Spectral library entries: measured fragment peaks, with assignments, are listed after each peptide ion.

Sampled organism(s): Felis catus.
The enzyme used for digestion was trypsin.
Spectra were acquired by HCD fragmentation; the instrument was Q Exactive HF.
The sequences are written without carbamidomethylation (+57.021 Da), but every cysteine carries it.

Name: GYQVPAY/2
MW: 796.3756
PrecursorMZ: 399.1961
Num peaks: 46
70.066 62 immonium P
72.081 2 immonium V
84.045 11 immonium Q-NH3
86.097 1
101.071 58 immonium Q
116.071 1
119.050 4
123.044 5
136.076 100 immonium Y
141.102 22 int. PA-CO
147.044 5
165.055 50
169.097 34 int. PA
169.132 1
182.081 58 y1
182.129 3
183.113 6
193.097 59 a2
197.129 3 int. VP
200.140 8 int. QV-CO
210.124 2
210.616 3
219.113 1
221.068 1
221.092 25 b2
226.118 3
228.134 4 int. QV
238.118 5
247.108 2
253.118 9 y2
258.142 3
290.150 1
292.129 5 int. YQ
308.160 3
318.145 3
321.156 3 a3
337.151 1
349.151 34 b3
350.171 18 y3
361.188 4
375.167 5
389.181 2
403.198 3
420.227 2 a4
446.202 3
448.220 3 b4
ID confidence: confident